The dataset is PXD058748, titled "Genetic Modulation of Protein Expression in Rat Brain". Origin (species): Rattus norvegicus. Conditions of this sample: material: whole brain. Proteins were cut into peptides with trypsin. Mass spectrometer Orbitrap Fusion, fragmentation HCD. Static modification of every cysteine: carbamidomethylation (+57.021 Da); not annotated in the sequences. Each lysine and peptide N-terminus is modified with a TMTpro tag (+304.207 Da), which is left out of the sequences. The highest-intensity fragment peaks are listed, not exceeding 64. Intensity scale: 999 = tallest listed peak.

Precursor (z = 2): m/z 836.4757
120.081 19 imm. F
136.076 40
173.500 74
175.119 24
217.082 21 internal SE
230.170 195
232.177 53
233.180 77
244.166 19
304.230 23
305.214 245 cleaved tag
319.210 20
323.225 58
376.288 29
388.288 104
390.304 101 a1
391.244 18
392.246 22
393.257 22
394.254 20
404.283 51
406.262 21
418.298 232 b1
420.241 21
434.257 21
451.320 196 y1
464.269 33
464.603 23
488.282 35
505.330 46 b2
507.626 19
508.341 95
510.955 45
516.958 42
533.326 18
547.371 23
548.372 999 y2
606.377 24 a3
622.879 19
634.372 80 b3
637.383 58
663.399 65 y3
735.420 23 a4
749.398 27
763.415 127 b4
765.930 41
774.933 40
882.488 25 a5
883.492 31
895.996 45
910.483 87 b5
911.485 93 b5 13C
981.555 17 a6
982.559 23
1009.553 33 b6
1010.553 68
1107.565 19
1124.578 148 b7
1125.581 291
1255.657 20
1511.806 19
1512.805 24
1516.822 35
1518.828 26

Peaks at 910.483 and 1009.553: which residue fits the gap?
Measured gap 99.070 versus residue mass 99.068: a match to valine (V).

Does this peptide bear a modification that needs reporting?
Modifications to report: none.

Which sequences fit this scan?
- LSEEFVDPK (0.99)